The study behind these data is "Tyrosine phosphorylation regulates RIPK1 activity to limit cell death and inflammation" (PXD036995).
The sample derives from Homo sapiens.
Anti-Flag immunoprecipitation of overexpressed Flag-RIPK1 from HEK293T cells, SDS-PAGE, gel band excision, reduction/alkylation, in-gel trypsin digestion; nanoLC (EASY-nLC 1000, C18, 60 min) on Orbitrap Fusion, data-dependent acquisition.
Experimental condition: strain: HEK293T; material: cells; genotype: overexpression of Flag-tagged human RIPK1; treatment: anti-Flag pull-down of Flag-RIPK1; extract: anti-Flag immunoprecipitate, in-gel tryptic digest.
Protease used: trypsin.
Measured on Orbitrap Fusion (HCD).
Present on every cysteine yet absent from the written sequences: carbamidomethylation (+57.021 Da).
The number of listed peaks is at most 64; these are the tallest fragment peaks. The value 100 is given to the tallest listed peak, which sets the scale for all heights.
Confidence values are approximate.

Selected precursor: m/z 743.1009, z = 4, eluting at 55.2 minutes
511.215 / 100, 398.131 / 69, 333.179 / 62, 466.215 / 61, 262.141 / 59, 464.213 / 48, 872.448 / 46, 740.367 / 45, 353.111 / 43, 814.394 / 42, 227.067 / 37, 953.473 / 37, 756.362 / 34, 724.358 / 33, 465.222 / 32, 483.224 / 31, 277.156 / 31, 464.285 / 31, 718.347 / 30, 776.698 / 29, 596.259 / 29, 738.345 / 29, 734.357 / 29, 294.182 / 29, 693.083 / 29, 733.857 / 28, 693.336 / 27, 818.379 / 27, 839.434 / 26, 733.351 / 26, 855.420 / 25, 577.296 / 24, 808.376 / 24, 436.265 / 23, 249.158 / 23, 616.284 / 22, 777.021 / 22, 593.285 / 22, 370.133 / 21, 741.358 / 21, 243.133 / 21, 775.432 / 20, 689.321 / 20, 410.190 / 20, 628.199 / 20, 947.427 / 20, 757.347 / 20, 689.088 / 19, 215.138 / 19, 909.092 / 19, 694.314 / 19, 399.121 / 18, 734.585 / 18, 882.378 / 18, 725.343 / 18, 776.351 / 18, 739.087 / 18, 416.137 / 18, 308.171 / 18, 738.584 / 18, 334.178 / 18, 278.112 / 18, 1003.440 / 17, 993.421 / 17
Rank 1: no peptide assigned
Precursor neutral mass: 2968.374 Da